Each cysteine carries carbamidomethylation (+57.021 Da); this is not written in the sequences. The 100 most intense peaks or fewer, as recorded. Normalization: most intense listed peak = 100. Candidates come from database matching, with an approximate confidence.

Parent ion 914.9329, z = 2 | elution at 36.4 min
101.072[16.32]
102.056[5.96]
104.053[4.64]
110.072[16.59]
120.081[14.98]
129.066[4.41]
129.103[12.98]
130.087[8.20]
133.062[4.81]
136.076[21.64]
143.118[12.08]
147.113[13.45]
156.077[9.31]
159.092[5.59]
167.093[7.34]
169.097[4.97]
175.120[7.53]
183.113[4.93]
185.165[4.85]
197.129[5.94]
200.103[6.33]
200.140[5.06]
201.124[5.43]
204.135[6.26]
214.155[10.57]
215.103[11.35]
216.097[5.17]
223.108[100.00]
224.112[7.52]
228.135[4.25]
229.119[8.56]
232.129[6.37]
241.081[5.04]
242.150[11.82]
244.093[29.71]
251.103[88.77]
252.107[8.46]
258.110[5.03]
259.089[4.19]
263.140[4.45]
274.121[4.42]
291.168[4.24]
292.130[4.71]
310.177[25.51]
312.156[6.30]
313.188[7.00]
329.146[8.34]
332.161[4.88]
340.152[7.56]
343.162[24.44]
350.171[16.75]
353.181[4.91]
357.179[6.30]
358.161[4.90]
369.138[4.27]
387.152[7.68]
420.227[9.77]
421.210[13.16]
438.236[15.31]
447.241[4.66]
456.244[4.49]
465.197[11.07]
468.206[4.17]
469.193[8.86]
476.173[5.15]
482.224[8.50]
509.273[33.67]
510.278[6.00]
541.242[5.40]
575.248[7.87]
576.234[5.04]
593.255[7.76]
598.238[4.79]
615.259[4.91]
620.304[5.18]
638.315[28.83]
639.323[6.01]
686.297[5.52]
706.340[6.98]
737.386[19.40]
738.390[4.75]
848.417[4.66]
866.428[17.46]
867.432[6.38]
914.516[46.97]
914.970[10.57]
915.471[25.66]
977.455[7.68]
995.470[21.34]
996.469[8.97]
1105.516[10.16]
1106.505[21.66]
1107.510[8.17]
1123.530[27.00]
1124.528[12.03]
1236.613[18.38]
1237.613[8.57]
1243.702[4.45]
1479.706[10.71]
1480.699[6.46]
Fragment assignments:
y1 147.113
y2 310.177
y3 438.236
y4 509.273
y5 638.315
y6 737.386
y7 866.428
y8 995.470
y9 1123.530
y10 1236.613
y12 1479.706
b2 251.103
b3 350.171
b4 465.197
b5 593.255
b6 706.340
y1-18 129.103
y1-17 130.087
y3-18 420.227
y3-17 421.210
y5-18 620.304
y7-18 848.417
y8-18 977.455
y9-18 1105.516
y9-17 1106.505
b3-18 332.161
b5-18 575.248
b5-17 576.234
a2 223.108
internal AQ 200.103
internal EV-28 201.124
internal QI-28 214.155
internal VD 215.103
internal DQ-28 216.097
internal EV 229.119
internal QI 242.150
internal DQ 244.093
internal QE 258.110
internal YV 263.140
internal QY 292.130
internal EAQ 329.146
internal EEV-18 340.152
internal VDQ 343.162
internal DQI 357.179
internal EEV 358.161
internal QEE-18 369.138
internal QEE 387.152
internal VDQI 456.244
immonium Q 101.072
immonium E 102.056
immonium Y 136.076
a2 M+1 224.112
b2 M+1 252.107
y4 M+1 510.278
y5 M+1 639.323
y6 M+1 738.390
y7 M+1 867.432
y8 M+1 996.469
y9-17 M+1 1107.510
y9 M+1 1124.528
y10 M+1 1237.613
y12 M+1 1480.699
Proposed sequence: SYVDQIQEEVEAQYK
Assignment confidence: secure, 99%
Theoretical neutral mass: 1827.8527 Da | Explained intensity: 74% | Cleavages seen: 13 of 14 | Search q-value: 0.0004

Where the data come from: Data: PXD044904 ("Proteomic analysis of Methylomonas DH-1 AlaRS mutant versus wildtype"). Sampled organism(s): Methylomonas sp. Digestion: trypsin. How were the spectra acquired? On Q Exactive Plus, using HCD.